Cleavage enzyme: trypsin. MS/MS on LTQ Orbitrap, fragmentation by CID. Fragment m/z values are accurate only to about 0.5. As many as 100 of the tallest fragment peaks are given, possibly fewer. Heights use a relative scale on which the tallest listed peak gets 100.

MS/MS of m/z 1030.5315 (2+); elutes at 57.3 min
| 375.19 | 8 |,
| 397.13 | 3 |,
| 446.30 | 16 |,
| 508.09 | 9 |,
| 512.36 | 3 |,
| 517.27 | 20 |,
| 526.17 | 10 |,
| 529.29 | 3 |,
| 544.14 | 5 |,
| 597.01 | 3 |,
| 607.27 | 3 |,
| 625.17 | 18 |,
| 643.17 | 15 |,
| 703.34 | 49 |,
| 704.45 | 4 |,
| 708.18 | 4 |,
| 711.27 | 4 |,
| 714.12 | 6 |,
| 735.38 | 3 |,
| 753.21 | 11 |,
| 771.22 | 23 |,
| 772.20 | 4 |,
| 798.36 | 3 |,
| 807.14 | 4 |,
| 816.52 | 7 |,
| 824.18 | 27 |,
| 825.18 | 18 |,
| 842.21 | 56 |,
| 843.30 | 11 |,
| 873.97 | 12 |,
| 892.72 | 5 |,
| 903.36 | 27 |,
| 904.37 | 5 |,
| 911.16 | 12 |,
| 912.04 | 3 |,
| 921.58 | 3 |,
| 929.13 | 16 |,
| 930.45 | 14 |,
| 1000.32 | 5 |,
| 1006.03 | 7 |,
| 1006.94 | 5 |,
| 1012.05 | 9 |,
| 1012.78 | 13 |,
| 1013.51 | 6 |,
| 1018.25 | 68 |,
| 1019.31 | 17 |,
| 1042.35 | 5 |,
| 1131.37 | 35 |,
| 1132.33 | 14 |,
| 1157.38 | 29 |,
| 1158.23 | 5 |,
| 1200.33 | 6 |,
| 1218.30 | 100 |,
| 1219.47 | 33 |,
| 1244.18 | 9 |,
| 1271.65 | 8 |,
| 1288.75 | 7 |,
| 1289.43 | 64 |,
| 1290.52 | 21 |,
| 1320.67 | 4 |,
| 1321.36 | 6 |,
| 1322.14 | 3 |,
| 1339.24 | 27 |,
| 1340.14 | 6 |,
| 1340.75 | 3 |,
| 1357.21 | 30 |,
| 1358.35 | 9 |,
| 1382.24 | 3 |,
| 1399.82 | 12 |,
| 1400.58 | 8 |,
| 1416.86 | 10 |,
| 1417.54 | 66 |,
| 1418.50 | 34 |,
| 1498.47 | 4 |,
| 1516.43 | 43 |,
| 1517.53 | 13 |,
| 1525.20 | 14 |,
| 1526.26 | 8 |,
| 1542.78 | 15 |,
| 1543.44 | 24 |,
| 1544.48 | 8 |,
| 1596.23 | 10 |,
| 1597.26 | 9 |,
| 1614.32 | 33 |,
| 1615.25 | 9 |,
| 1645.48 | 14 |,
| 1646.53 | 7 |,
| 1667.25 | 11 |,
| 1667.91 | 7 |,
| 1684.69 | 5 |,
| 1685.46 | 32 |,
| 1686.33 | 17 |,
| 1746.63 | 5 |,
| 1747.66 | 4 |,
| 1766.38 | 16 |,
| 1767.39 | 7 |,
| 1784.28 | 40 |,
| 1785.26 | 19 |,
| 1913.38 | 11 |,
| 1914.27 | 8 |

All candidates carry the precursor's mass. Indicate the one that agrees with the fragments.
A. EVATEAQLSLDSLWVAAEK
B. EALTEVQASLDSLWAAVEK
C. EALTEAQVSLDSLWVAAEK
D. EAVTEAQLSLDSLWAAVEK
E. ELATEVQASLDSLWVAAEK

(B)

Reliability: 99%
Explained peaks: 1218.30 -> y11; 1018.25 -> y9; 1417.54 -> y13; 1289.43 -> y12; 842.21 -> b8; 703.34 -> y6; 1516.43 -> y14; 1131.37 -> y10; 1418.50 -> y13 M+1; 1219.47 -> y11 M+1; 1614.32 -> b15; 1685.46 -> b16; 1357.21 -> b13; 1157.38 -> b11; 903.36 -> y8; 824.18 -> b8-H2O; 1543.44 -> b14; 771.22 -> b7; 1290.52 -> y12 M+1; 517.27 -> y5; 625.17 -> b6-H2O; 1686.33 -> b16 M+1; 1019.31 -> y9 M+1; 929.13 -> b9; 643.17 -> b6; 1645.48 -> y15; 930.45 -> y17²⁺; 1132.33 -> y10 M+1; 1517.53 -> y14 M+1; 873.97 -> y16²⁺; 911.16 -> b9-H2O; 753.21 -> b7-H2O; 843.30 -> b8 M+1; 526.17 -> b5-H2O; 1244.18 -> b12; 1358.35 -> b13 M+1; 1615.25 -> b15 M+1; 375.19 -> y3; 1544.48 -> b14 M+1; 1646.53 -> y15 M+1; 1200.33 -> y11-H2O; 1042.35 -> b10; 1746.63 -> y16; 904.37 -> y8 M+1; 1000.32 -> y9-H2O; 1158.23 -> b11 M+1; 544.14 -> b5; 772.20 -> b7 M+1; 704.45 -> y6 M+1; 1747.66 -> y16 M+1; 1498.47 -> y14-H2O; 912.04 -> b9-H2O M+1; 798.36 -> y7-H2O; 397.13 -> b4-H2O